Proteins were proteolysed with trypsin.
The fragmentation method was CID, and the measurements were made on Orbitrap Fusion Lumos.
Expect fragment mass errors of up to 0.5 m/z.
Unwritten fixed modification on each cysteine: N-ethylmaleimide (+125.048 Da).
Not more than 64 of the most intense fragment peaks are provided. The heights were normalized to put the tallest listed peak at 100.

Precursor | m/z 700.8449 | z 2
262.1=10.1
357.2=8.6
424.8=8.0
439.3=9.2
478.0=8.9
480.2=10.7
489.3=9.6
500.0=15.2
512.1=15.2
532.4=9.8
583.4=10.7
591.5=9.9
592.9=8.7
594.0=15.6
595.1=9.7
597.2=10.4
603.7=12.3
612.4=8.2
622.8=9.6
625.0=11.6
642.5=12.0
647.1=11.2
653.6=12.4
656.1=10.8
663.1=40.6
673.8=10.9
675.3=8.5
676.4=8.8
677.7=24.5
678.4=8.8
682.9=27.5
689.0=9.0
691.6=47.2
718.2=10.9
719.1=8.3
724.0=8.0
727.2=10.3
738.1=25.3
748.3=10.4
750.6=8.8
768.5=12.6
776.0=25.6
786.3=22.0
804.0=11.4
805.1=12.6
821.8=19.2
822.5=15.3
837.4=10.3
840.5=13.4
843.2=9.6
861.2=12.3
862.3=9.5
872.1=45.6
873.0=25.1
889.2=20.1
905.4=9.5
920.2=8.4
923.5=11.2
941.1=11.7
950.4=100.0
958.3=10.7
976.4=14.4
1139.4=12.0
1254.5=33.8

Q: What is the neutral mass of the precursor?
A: It is 1399.675 Da, since (m/z − 1.00728) × 2 gives that value.

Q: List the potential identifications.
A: RMYPDILSYDK
How sure: 99%
Other candidates: none close

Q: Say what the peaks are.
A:
mz,ion
262.1,y2
512.1,y4
622.8,y10 2+
663.1,b5
691.6,precursor-H2O 2+
738.1,y6
889.2,b7
950.4,y8
958.3,b8-H2O
976.4,b8
1139.4,b9
1254.5,b10

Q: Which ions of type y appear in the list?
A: y2, y4, y6, y8 and y10.

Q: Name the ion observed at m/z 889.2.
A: The signal at m/z 889.2 corresponds to b7, namely the first 7 residues (RMYPDIL), charge 1+.

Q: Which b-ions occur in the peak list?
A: b5, b7, b8, b9 and b10.

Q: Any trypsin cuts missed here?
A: Missed cleavage count: 1; located after R1.